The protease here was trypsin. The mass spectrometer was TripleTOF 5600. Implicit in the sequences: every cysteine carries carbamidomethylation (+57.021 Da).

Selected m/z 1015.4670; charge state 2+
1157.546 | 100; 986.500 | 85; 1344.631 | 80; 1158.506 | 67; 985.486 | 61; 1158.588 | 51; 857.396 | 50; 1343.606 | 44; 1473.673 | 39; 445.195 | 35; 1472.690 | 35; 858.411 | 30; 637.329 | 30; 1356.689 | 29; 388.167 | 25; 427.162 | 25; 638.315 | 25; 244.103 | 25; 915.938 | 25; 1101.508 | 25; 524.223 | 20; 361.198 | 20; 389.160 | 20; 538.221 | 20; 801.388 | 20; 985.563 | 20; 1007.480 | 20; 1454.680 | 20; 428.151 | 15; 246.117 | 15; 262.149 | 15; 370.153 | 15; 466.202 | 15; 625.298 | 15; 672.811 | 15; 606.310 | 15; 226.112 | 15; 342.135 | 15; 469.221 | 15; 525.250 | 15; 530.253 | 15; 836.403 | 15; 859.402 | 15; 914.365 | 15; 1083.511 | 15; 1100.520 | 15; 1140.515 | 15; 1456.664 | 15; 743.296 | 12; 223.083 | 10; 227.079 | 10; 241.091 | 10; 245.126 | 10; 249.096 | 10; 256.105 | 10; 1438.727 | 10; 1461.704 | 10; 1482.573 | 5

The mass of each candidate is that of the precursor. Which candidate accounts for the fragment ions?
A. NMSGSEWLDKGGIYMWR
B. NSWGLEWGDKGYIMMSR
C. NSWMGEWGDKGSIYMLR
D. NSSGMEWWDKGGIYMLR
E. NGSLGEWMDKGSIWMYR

B, peptide NSWGLEWGDKGYIMMSR. b and y ions that find a matching peak: 1 for A, 9 for B, 1 for C, 0 for D and 2 for E.

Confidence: 99%
Marked peaks:
262.15 y2 +SR
524.22 y4 +MM
857.40 y7 +GYI
985.49 y8 +K
1100.52 y9 +D
1157.55 y10 +G
1343.61 y11 +W
1472.69 y12 +E
388.17 b3 +NSW
245.13 y2-17
1083.51 y9-17
1140.52 y10-17
1454.68 y12-18
370.15 b3-18
427.16 b4-18
428.15 b4-17